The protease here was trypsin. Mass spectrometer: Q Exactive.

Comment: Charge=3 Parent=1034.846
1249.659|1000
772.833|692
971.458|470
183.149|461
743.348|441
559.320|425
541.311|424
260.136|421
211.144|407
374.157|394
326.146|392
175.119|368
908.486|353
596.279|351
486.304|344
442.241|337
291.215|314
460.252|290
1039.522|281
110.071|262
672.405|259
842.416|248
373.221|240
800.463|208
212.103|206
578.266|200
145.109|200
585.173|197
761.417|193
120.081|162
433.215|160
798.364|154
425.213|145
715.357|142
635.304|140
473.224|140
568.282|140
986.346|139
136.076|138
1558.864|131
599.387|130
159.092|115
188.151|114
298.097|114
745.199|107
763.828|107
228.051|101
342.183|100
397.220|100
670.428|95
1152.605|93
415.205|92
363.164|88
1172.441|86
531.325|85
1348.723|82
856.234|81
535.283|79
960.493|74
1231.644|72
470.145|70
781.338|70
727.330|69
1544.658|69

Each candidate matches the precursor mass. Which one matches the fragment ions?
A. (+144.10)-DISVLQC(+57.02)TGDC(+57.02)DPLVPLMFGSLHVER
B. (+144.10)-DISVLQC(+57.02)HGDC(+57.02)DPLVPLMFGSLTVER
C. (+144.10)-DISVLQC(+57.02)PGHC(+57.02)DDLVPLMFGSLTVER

The peptide is (+144.10)-DISVLQC(+57.02)HGDC(+57.02)DPLVPLMFGSLTVER (B). The matched b and y ions number 8 for A, 18 for B and 14 for C.

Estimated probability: 0.99
Peak assignments:
m/z 175.12: y1
m/z 761.42: y7
m/z 908.49: y8
m/z 1039.52: y9
m/z 1152.61: y10
m/z 1249.66: y11
m/z 1348.72: y12
m/z 1558.86: y14
m/z 260.14: b1
m/z 373.22: b2
m/z 460.25: b3
m/z 559.32: b4
m/z 672.41: b5
m/z 800.46: b6
m/z 960.49: b7
m/z 635.30: b10++
m/z 1544.66: b12
m/z 772.83: b12++
m/z 1231.64: y11-H2O
m/z 442.24: b3-H2O
m/z 541.31: b4-H2O
m/z 763.83: b12-H2O++
m/z 531.33: a4
m/z 183.15: internal PL-CO
m/z 211.14: internal PL
m/z 298.10: internal C(+57.02)H
m/z 342.18: internal PLM
m/z 470.15: internal C(+57.02)HGD
m/z 110.07: Imm-H
m/z 120.08: Imm-F
m/z 145.11: cleaved tag